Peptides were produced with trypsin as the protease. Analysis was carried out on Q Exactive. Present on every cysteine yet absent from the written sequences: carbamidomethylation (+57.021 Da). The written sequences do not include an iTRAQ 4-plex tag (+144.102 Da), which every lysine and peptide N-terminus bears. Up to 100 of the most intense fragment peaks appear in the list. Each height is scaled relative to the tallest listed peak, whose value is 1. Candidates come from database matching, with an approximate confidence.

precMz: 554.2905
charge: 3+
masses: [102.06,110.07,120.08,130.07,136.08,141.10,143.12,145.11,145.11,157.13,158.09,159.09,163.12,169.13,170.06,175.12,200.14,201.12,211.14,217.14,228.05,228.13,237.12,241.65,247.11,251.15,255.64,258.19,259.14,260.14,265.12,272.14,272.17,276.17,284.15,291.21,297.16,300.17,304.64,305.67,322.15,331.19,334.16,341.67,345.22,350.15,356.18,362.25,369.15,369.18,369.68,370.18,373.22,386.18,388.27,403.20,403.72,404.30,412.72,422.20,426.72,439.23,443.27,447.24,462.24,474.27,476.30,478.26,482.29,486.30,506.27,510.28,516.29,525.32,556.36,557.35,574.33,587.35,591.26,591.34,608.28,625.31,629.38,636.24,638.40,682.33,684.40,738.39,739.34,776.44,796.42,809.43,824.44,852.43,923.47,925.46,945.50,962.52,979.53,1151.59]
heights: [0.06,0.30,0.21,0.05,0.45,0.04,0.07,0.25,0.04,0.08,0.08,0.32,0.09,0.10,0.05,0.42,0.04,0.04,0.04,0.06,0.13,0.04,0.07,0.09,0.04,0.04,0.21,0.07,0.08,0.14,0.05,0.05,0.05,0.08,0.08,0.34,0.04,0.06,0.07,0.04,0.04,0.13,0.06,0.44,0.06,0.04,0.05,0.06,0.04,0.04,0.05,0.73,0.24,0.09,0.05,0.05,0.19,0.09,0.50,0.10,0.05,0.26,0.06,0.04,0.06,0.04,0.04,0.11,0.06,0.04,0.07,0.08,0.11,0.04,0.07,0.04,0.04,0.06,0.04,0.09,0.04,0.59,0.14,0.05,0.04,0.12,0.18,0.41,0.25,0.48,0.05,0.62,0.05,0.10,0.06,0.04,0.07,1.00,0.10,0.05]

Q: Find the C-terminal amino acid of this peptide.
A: Residue: arginine (R).

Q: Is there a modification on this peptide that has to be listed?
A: Yes. To report: deamidation on N1.

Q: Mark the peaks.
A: 175.12: y1, 276.17: y2, 439.23: y3, 625.31: y4, 738.39: y5, 809.43: y6, 979.53: y8, 1151.59: y10, 260.14: b1, 373.22: b2, 510.28: b3, 255.64: b3^2, 284.15: b4^2, 682.33: b5, 341.67: b5^2, 739.34: b6, 370.18: b6^2, 852.43: b7, 426.72: b7^2, 923.47: b8, 462.24: b8^2, 158.09: y1-NH3, 259.14: y2-NH3, 422.20: y3-NH3, 608.28: y4-NH3, 304.64: y4-NH3^2, 345.22: a2, 482.29: a3, 824.44: a7, 237.12: internal YT-CO, 247.11: internal YT-H2O, 251.15: internal LH, 265.12: internal YT, 272.17: internal LW-CO, 300.17: internal LW, 322.15: internal WY-CO, 350.15: internal WY, 110.07: imm. H, 136.08: imm. Y, 159.09: imm. W, 145.11: intact tag

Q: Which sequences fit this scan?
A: N[Deamidated]LHGDGIALWYTR (0.99)

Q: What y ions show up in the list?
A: y1, y2, y3, y4, y5, y6, y8 and y10.